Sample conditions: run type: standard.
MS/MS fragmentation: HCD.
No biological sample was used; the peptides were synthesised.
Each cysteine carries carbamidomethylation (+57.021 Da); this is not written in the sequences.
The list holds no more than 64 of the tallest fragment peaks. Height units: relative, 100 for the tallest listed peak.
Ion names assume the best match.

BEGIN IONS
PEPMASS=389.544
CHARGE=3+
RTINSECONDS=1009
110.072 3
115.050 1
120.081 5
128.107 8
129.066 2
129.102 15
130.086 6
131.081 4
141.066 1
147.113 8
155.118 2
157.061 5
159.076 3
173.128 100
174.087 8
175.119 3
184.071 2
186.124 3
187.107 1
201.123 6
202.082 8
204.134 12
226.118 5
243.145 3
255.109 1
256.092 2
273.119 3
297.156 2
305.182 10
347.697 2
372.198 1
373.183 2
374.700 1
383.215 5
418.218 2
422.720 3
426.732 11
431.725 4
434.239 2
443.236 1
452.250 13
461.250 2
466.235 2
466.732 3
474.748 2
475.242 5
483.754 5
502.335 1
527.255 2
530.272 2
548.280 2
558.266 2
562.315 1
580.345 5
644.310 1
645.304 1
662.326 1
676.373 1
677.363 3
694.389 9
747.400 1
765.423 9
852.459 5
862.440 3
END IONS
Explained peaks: 147.113 -> y1, 204.134 -> y2, 305.182 -> y3, 452.250 -> y4, 580.345 -> y5, 694.389 -> y6, 347.697 -> y6++, 765.423 -> y7, 383.215 -> y7++, 852.459 -> y8, 426.732 -> y8++, 483.754 -> y9++, 201.123 -> b2, 862.440 -> b8, 431.725 -> b8++, 129.102 -> y1-H2O, 130.086 -> y1-NH3, 186.124 -> y2-H2O, 187.107 -> y2-NH3, 434.239 -> y4-H2O, 676.373 -> y6-H2O, 677.363 -> y6-NH3, 374.700 -> y7-NH3++, 418.218 -> y8-NH3++, 474.748 -> y9-H2O++, 475.242 -> y9-NH3++, 297.156 -> b3-H2O, 422.720 -> b8-H2O++, 173.128 -> a2, 131.081 -> int. SA-CO, 141.066 -> int. SA-H2O, 159.076 -> int. SA, 174.087 -> int. NS-CO, 184.071 -> int. NS-H2O, 202.082 -> int. NS, 243.145 -> int. NK, 255.109 -> int. NSA-H2O, 273.119 -> int. NSA, 461.250 -> int. ANKF, 120.081 -> imm F
Proposed sequence: SINSANKFTGK
How sure: confident, 99%
Molecular formula: C50H83N15O17
Calculated monoisotopic mass: 1165.6091 Da
Intensity explained: 84%
Bond coverage: 9 of 10
Precursor neutral mass: 1165.610 Da
Stretches of unproven order: S1-I2